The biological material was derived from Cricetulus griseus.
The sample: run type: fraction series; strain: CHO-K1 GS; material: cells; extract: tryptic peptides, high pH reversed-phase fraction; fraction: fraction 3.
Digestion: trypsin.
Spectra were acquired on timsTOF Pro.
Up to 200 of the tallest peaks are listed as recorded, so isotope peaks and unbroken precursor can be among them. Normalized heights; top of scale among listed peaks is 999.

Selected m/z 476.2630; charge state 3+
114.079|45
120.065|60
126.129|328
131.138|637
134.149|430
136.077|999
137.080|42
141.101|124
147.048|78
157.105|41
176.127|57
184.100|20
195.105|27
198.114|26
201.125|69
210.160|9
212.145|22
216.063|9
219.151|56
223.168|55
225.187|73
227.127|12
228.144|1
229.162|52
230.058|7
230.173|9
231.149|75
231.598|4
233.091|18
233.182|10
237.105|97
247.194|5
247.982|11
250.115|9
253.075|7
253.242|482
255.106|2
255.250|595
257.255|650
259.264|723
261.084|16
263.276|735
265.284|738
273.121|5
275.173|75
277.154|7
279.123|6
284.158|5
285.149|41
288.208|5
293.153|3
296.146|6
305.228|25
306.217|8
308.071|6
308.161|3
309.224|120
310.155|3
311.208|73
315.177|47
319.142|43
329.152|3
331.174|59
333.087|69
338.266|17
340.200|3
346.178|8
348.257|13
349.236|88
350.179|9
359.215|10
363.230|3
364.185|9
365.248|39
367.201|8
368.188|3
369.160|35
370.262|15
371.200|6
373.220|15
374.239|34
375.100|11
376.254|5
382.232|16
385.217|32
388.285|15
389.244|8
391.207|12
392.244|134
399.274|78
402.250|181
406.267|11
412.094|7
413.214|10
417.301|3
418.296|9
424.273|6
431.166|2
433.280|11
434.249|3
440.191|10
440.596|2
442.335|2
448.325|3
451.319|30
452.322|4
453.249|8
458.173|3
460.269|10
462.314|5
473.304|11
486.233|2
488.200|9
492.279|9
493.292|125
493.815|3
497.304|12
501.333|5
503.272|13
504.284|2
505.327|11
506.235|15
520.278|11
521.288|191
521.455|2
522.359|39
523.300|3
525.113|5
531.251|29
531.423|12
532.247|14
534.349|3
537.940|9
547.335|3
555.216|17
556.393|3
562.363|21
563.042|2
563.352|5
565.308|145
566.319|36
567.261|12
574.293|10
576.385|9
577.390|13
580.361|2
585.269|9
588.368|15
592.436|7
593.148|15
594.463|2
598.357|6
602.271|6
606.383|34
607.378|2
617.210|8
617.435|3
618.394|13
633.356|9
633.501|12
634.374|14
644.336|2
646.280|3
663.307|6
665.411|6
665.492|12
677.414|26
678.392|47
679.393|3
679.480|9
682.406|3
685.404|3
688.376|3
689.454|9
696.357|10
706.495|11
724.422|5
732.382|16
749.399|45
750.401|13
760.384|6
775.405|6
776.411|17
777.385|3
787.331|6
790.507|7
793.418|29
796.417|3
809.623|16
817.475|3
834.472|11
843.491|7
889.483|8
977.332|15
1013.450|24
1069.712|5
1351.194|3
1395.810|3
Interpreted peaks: 565.308 (y4), 678.392 (y5 +L), 793.418 (y6 +D), 392.244 (b1 +(tmtpro)-S), 521.288 (b2 +E), 634.374 (b3 +I), 749.399 (b4 +D), 385.217 (y3-NH3), 775.405 (y6-H2O), 889.483 (y7-NH3), 503.272 (b2-H2O), 493.292 (a2), 606.383 (a3), 504.284 (int LYNI), 136.077 (Imm-Y), 126.129 (tag reporter), 131.138 (tag reporter), 134.149 (tag reporter), 137.080 (Imm-Y isotope), 679.393 (y5 isotope), 750.401 (b4 isotope)
Peptide candidates: {"(tmtpro)-SEIDLYNIR": 0.90}
PTMs: a TMTpro tag on the N-terminus
Chemical formula: C57[13C]7H104N14[15N]2O20
Monoisotopic mass: 1425.7788 Da
Precursor mass error: -8.2 ppm
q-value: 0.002